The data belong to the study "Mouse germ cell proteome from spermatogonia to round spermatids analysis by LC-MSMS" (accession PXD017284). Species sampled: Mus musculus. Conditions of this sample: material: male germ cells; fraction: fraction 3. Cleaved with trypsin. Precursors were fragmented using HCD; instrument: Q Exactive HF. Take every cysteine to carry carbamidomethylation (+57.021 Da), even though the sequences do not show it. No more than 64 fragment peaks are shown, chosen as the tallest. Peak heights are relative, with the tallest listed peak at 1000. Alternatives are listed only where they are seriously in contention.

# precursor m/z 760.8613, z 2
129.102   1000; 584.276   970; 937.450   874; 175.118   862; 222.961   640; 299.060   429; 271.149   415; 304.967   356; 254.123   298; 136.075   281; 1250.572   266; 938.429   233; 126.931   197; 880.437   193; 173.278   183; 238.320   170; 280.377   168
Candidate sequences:
- NRPTDGPPNSFYR: 0.90
Modified residues: none
Calculated monoisotopic mass: 1519.7168 Da
Error: -5.7 ppm
Explained intensity: 53%
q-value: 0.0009
Source protein: F-box/WD repeat-containing protein 11 (Fbxw11, Q5SRY7)
Position in protein: 194-206
Precursor neutral mass: 1519.708 Da
Stretches of unproven order: N1-R2, P3-D5, G6-Y12
Assigned peaks:
129.102   1000 = ?; 584.276   970 = b5; 937.450   874 = y8; 175.118   862 = y1; 222.961   640 = ?; 299.060   429 = ?; 271.149   415 = b2; 304.967   356 = ?; 254.123   298 = b2-NH3; 136.075   281 = immonium Y; 1250.572   266 = y11; 938.429   233 = ?; 126.931   197 = ?; 880.437   193 = ?; 173.278   183 = ?; 238.320   170 = ?; 280.377   168 = ?